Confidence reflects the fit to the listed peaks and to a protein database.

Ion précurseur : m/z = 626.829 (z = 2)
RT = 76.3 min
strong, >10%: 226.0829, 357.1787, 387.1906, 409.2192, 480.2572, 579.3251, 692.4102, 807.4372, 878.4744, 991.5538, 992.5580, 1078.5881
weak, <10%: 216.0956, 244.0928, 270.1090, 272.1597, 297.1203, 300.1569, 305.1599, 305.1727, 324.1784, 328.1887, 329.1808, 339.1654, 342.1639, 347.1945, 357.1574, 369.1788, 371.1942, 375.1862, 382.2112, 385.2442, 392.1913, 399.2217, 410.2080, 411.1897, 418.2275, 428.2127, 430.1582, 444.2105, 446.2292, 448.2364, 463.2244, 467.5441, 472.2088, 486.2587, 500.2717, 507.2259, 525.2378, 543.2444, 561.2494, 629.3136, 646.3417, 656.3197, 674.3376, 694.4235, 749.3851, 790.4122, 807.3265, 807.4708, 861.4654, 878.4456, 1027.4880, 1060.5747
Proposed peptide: SSSLADIVAS[Formyl]FK - highly likely, 90%
Chemical formula: C55H89N13O20
Monoisotopic mass: 1251.6347 Da
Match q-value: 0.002
Precursor neutral mass: 1251.643 Da
Order not fixed by the main ion series: S10-K12
Peak labels:
878.4744 y8
807.4372 y7
579.3251 y5
692.4102 y6
480.2572 y4
1078.5881 y10
357.1787 b4-H2O
992.5580 y9 isotope
991.5538 y9
409.2192 y3
387.1906 internal SLAD
561.2494 b6
244.0928 b3-H2O
375.1862 b4
543.2444 b6-H2O
446.2292 b5
656.3197 b7-H2O
463.2244 y4-NH3
347.1945 a4
392.1913 y3-NH3
428.2127 b5-H2O
300.1569 internal LAD
790.4122 y7-NH3
328.1887 internal DIV
1060.5747 y10-H2O
674.3376 b7

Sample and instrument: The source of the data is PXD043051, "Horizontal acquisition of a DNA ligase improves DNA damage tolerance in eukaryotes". Organism of origin: Adineta vaga. Recorded for this sample: material: whole animal soluble protein extract. The protease here was trypsin. For these measurements the instrument was timsTOF Pro.